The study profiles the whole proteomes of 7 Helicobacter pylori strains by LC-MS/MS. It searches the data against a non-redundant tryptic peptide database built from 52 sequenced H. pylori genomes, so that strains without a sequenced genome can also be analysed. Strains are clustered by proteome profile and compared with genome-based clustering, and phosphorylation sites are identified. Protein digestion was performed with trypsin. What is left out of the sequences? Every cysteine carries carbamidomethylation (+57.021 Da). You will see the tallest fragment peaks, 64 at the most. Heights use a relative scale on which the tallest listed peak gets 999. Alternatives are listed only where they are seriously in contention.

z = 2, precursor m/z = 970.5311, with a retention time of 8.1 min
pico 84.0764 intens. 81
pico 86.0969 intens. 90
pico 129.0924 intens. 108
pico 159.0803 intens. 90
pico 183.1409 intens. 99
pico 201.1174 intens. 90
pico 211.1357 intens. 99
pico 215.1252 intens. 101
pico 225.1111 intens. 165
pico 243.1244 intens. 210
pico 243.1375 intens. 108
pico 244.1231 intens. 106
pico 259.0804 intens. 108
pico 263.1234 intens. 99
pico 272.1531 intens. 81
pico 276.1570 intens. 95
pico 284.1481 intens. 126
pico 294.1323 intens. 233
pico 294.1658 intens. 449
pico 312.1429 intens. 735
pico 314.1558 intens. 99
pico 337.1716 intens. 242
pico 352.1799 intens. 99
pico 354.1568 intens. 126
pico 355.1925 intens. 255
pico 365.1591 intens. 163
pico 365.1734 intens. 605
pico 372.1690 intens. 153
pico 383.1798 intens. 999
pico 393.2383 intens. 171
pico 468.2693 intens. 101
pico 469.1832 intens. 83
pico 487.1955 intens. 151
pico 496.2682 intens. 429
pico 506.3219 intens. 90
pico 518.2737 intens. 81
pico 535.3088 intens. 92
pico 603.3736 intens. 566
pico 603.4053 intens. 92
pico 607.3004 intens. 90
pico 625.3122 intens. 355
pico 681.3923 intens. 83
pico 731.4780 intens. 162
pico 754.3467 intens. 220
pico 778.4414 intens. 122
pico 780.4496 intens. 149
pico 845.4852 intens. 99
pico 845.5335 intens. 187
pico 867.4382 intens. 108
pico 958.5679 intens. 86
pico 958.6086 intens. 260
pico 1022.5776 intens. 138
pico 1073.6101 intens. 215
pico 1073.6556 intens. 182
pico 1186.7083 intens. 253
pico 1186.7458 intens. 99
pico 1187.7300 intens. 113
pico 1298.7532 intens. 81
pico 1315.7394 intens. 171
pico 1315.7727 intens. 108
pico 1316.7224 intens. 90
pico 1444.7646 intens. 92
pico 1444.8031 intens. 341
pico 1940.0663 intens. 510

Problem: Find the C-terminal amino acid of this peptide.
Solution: K, that is, lysine.

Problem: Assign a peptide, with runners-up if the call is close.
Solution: [Gln->pyro-Glu]-QLSALEELDINKPLVFK
Chance of being right: 99%
Runners-up: none

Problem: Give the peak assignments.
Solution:
m/z 86.0969: immonium L/I
m/z 201.1174: int(LS)
m/z 272.1531: int(LSA)
m/z 284.1481: a3+
m/z 294.1323: b3-H2O+
m/z 312.1429: b3+
m/z 354.1568: int(LEE-H2O)
m/z 355.1925: a4+
m/z 365.1734: b4-H2O+
m/z 372.1690: int(LEE)
m/z 383.1798: b4+
m/z 393.2383: y3+
m/z 468.2693: a5+
m/z 487.1955: int(EELD)
m/z 496.2682: b5+
m/z 506.3219: y4+
m/z 603.3736: y5+
m/z 607.3004: b6-H2O+
m/z 625.3122: b6+
m/z 731.4780: y6+
m/z 754.3467: b7+
m/z 845.5335: y7+
m/z 867.4382: b8+
m/z 958.6086: y8+
m/z 1073.6556: y9+
m/z 1186.7083: y10+
m/z 1187.7300: y10+ M+1
m/z 1298.7532: y11-NH3+
m/z 1315.7727: y11+
m/z 1444.8031: y12+
m/z 1940.0663: precursor+